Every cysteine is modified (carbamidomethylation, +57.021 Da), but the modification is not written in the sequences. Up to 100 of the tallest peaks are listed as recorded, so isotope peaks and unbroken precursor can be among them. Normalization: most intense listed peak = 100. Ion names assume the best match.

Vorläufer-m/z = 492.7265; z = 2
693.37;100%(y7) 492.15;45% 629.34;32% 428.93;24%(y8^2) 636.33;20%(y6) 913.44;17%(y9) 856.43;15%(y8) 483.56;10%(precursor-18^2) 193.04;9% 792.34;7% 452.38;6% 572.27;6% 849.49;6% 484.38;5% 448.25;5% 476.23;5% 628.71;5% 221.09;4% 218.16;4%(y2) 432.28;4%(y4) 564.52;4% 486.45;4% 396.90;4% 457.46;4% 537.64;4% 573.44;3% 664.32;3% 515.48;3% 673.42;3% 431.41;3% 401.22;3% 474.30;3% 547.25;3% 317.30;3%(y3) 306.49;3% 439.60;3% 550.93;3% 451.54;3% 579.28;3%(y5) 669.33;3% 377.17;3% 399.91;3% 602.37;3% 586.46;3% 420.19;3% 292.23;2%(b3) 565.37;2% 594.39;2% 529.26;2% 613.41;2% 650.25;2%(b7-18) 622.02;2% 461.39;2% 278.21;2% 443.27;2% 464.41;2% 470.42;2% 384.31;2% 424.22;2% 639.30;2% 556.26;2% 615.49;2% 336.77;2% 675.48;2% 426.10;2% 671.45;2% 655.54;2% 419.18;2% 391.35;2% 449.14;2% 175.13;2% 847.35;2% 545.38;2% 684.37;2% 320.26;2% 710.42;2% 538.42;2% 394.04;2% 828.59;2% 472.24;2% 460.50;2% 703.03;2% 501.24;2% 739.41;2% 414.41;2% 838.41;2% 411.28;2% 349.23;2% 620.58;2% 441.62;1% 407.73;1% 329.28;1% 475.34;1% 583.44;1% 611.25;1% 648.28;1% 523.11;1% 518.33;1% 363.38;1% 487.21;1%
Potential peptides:
1) AGYGGM(+15.99)DVAK 0.99
Mods: oxidation on M6 | Formula: C41H65N11O15S | Precursor mass error: +0.2 ppm | Share of listed intensity explained: 41% | Bond coverage: 8 of 9 | Observed mass: 983.438 Da

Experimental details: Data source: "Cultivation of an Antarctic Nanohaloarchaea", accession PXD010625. Sample details: run type: fraction series; organism: Candidatus Nanohaloarchaeum antarcticus with Halorubrum lacusprofundi (enrichment co-culture); material: cells (whole cell protein extract); extract: SDS-PAGE gel slice, in-gel trypsin digest; fraction: gel slice below 52 kDa. Cleavage enzyme: trypsin. Acquisition was done on Orbitrap Fusion Lumos. Fragment masses are of low resolution, good to about 0.5 m/z.